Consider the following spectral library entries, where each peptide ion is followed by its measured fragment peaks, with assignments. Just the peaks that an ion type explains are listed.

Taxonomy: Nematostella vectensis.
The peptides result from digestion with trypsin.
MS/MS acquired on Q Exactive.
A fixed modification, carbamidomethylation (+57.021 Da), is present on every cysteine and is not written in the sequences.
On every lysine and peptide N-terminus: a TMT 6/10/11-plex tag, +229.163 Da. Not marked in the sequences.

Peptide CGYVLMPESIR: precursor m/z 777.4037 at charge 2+
104.05 = 16 imm M; 112.09 = 7 imm R-NH3; 136.08 = 9 imm Y; 158.09 = 12 y1-NH3; 173.13 = 13 int. SI-CO; 175.12 = 78 y1;
199.11 = 7 int. PE-CO; 201.12 = 10 int. SI; 227.10 = 16 int. PE; 230.17 = 100 whole tag; 271.18 = 8 y2-NH3; 288.20 = 8 y2;
296.12 = 13 int. PES-H2O; 314.13 = 19 int. PES; 320.16 = 6 int. GYV; 358.21 = 9 y3-NH3; 362.20 = 27 a1; 375.23 = 42 y3;
390.20 = 31 b1; 447.22 = 19 b2; 582.29 = 22 a3; 584.30 = 24 y5-NH3; 601.33 = 28 y5; 610.28 = 46 b3;
681.36 = 11 a4; 709.35 = 64 b4; 715.34 = 5 y6-NH3; 732.37 = 14 y6; 794.44 = 6 a5; 822.43 = 92 b5;
845.45 = 21 y7; 925.48 = 8 a6; 944.52 = 18 y8; 953.47 = 58 b6; 1107.58 = 10 y9; 1164.60 = 38 y10;
1179.57 = 9 b8; 1266.60 = 8 b9
Estimated confidence: almost certain, 99%

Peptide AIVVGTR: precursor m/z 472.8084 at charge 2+
112.09 = 16 imm R-NH3; 157.11 = 4 y1-H2O; 158.09 = 42 y1-NH3; 175.12 = 100 y1; 230.17 = 58 whole tag; 257.16 = 8 y5-H2O^2;
259.14 = 12 y2-NH3; 273.21 = 14 a1; 276.17 = 3 y2; 301.21 = 39 b1; 316.16 = 19 y3-NH3; 333.19 = 8 y3;
386.30 = 8 a2; 414.29 = 53 b2; 415.23 = 10 y4-NH3; 432.25 = 8 y4; 463.80 = 10 precursor-H2O^2; 485.36 = 8 a3;
513.36 = 82 b3; 514.29 = 3 y5-NH3; 531.32 = 14 y5; 584.43 = 4 a4; 612.43 = 32 b4; 644.41 = 22 y6;
669.45 = 32 b5; 742.50 = 6 a6; 770.50 = 5 b6
Estimated confidence: almost certain, 99%

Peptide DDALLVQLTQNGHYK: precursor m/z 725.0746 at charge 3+
101.07 = 26 imm Q; 110.07 = 53 imm H; 136.08 = 7 imm Y; 195.09 = 6 int. GH; 228.13 = 13 int. VQ; 230.11 = 5 int. TQ;
230.17 = 45 whole tag; 341.22 = 3 int. LVQ; 345.20 = 5 b1; 358.26 = 4 y1-H2O; 376.27 = 50 y1; 460.22 = 14 b2;
531.26 = 20 b3; 539.34 = 54 y2; 616.35 = 4 a4; 644.34 = 57 b4; 676.40 = 31 y3; 733.42 = 26 y4;
757.43 = 100 b5; 830.43 = 4 y5-NH3; 847.46 = 22 y5; 856.49 = 53 b6; 958.49 = 8 y6-NH3; 975.52 = 8 y6;
984.55 = 26 b7; 1059.54 = 4 y7-NH3; 1076.57 = 16 y7; 1097.63 = 5 b8; 1189.65 = 8 y8; 1198.68 = 5 b9
Estimated confidence: almost certain, 99%

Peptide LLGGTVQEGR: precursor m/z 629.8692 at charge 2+
101.07 = 11 imm Q; 102.05 = 4 imm E; 112.09 = 17 imm R-NH3; 157.11 = 3 y1-H2O; 158.09 = 22 y1-NH3; 175.12 = 38 y1;
215.11 = 11 y2-NH3; 230.17 = 100 whole tag; 232.14 = 62 y2; 258.11 = 6 int. QE; 315.26 = 35 a1; 343.25 = 51 b1;
344.16 = 3 y3-NH3; 361.18 = 4 y3; 428.34 = 5 a2; 456.34 = 20 b2; 472.21 = 4 y4-NH3; 489.24 = 3 y4;
513.36 = 8 b3; 570.38 = 8 b4; 588.31 = 4 y5; 643.43 = 7 a5; 653.42 = 8 b5-H2O; 671.43 = 39 b5;
742.50 = 5 a6; 746.38 = 6 y7; 752.48 = 5 b6-H2O; 770.49 = 22 b6; 803.40 = 37 y8; 898.55 = 18 b7;
916.48 = 55 y9; 999.60 = 3 a8; 1027.59 = 15 b8
Estimated confidence: almost certain, 99%

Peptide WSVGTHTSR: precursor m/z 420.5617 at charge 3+
110.07 = 100 imm H; 112.09 = 5 imm R-NH3; 158.09 = 7 y1-NH3; 175.12 = 26 y1; 230.17 = 24 whole tag; 239.11 = 10 int. TH;
262.15 = 17 y2; 292.15 = 4 y5-H2O^2; 345.19 = 5 y3-H2O; 363.20 = 53 y3; 388.25 = 5 a1; 416.25 = 15 b1;
475.29 = 8 a2; 482.25 = 29 y4-H2O; 483.23 = 3 y4-NH3; 485.27 = 11 b2-H2O; 500.26 = 57 y4; 503.28 = 56 b2;
574.35 = 8 a3; 601.30 = 10 y5; 602.35 = 11 b3; 640.31 = 6 y6-H2O; 658.32 = 22 y6; 659.37 = 25 b4;
732.42 = 9 a5; 742.41 = 6 b5-H2O; 760.42 = 12 b5; 844.43 = 7 y8
Estimated confidence: almost certain, 99%

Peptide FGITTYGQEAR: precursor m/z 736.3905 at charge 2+
101.07 = 6 imm Q; 102.06 = 5 imm E; 112.09 = 8 imm R-NH3; 136.08 = 34 imm Y; 158.09 = 15 y1-NH3; 175.12 = 54 y1;
186.09 = 6 int. GQ; 229.13 = 9 y2-NH3; 230.17 = 100 whole tag; 246.16 = 56 y2; 349.24 = 18 a1; 377.24 = 21 b1;
434.26 = 25 b2; 519.35 = 13 a3; 547.34 = 18 b3; 560.28 = 7 y5; 648.39 = 17 b4; 723.34 = 8 y6;
731.43 = 11 b5-H2O; 749.44 = 23 b5; 824.39 = 7 y7; 884.51 = 5 a6; 894.49 = 4 b6-H2O; 912.50 = 12 b6;
925.43 = 19 y8; 969.52 = 13 b7; 1038.52 = 6 y9; 1095.54 = 36 y10; 1097.58 = 11 b8; 1198.63 = 4 a9;
1226.62 = 15 b9
Estimated confidence: almost certain, 99%